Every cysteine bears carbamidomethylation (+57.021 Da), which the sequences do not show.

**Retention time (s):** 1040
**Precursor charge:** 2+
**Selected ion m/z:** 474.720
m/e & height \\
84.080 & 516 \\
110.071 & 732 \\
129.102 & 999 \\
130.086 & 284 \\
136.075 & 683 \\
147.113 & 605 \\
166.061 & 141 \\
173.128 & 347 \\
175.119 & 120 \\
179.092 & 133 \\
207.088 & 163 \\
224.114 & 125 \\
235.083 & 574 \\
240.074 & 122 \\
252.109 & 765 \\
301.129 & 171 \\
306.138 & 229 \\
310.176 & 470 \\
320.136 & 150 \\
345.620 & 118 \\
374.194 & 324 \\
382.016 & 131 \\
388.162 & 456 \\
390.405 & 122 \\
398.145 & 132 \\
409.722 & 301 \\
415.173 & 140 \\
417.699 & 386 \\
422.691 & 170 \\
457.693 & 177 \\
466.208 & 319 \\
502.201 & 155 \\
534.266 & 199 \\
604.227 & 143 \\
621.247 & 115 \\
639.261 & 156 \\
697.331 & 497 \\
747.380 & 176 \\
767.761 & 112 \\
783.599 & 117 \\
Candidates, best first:
  NHYSHYK (high, 99%)
Modifications: none
Formula: C43H57N13O12
Calculated monoisotopic mass: 947.4250 Da
Explained intensity: 73%
Bonds covered: 6 of 6
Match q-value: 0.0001
Neutral mass: 947.425 Da
Residues the ladder does not order: none
Explained peaks:
147.113 → y1
310.176 → y2
534.266 → y4
697.331 → y5
417.699 → y6++
252.109 → b2
415.173 → b3
502.201 → b4
639.261 → b5
320.136 → b5++
129.102 → y1-H2O
130.086 → y1-NH3
235.083 → b2-NH3
398.145 → b3-NH3
621.247 → b5-H2O
224.114 → a2
466.208 → precursor-NH3++
301.129 → internal-HY
388.162 → internal-HYS
84.080 → imm K-NH3
110.071 → imm H
136.075 → imm Y

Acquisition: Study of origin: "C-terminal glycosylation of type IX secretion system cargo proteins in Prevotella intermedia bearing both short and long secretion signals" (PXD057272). Derived from Prevotella intermedia ATCC 25611 = DSM 20706. Sample conditions: strain: ATCC 25611; medium: brain-heart infusion and tryptic soy broth with hemin, vitamin K and cysteine; time: 24 h growth. Cleavage enzyme: trypsin. Spectra were acquired on Orbitrap Fusion Lumos.